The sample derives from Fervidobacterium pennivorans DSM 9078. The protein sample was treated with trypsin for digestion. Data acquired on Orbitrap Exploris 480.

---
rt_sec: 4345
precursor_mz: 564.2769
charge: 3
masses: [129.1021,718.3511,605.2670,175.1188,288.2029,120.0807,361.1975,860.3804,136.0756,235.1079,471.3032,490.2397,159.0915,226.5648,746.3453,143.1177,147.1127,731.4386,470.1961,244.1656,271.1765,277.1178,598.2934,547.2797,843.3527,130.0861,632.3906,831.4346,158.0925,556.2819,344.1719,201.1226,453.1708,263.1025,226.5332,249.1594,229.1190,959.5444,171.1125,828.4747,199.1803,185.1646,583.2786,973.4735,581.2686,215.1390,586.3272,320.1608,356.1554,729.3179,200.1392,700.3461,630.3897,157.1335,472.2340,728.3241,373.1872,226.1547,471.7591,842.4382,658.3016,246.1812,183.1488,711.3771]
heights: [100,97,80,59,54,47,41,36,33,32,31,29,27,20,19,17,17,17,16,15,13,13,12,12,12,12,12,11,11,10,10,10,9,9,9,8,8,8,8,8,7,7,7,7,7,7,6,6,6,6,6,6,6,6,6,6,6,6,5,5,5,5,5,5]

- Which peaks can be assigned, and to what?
  175.1188 y1, 361.1975 y2, 490.2397 y3, 605.2670 y4, 718.3511 y5, 831.4346 y6, 263.1025 b2, 746.3453 b7, 860.3804 b8, 973.4735 b9, 158.0925 y1-NH3, 344.1719 y2-NH3, 472.2340 y3-H2O, 700.3461 y5-H2O, 373.1872 b3-H2O, 729.3179 b7-NH3, 235.1079 a2, 201.1226 int LD-CO, 226.1547 int KP, 229.1190 int LD, 356.1554 int PSGN, 470.1961 int PSGNN, 583.2786 int PSGNNL, 120.0807 imm F, 159.0915 imm W

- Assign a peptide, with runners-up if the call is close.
  DFKPSGNNLLDEWR
Confidence: 99%

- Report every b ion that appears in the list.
  b2, b7, b8 and b9.